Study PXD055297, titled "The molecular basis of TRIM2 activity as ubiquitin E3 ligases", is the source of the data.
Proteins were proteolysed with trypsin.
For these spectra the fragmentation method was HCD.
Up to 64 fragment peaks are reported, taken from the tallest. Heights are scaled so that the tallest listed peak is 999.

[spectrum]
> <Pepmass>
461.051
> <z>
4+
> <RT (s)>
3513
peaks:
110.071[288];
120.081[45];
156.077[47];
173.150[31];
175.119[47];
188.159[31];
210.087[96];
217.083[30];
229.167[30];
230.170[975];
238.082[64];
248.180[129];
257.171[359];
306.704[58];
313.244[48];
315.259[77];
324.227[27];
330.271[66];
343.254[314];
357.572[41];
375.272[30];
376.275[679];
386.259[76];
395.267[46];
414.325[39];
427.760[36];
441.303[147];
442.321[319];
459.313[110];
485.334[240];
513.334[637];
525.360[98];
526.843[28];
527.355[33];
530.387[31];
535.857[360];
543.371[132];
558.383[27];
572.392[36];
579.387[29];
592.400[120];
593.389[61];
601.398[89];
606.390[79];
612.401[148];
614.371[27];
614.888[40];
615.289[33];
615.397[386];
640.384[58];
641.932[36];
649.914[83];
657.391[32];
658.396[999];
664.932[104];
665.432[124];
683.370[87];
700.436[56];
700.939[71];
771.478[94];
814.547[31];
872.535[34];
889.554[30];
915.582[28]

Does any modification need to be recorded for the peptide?
Yes (a TMT 6/10/11-plex tag on the N-terminus, a TMT 6/10/11-plex tag on K7 and a TMT 6/10/11-plex tag on K10).

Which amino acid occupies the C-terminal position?
Lysine, K.

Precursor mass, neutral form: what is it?
Take the m/z, subtract 1.00728, multiply what remains by 4, and you get 1840.175 Da.

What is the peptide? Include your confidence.
* (+229.16)-LVTDLTK(+229.16)VHK(+229.16) (confidence 99%)

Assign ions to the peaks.
376.28 [y1+]; 513.33 [y2+]; 257.17 [y2++]; 612.40 [y3+]; 306.70 [y3++]; 485.33 [y4++]; 535.86 [y5++]; 357.57 [y5+++]; 592.40 [y6++]; 395.27 [y6+++]; 649.91 [y7++]; 700.44 [y8++]; 343.25 [b1+]; 442.32 [b2+]; 543.37 [b3+]; 658.40 [b4+]; 771.48 [b5+]; 872.54 [b6+]; 615.40 [b7++]; 664.93 [b8++]; 525.36 [b3-H2O+]; 640.38 [b4-H2O+]; 606.39 [b7-H2O++]; 315.26 [a1+]; 414.33 [a2+]; 217.08 [int(TD)]; 441.30 [int(TK(+229.16)-H2O)]; 459.31 [int(TK(+229.16))]; 558.38 [int(TK(+229.16)V)]; 110.07 [immonium H]; 230.17 [intact tag]; 665.43 [b8++ isotope]; 700.94 [y8++ isotope]

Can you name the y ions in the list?
y1, y2, y3, y4, y5, y6, y7 and y8.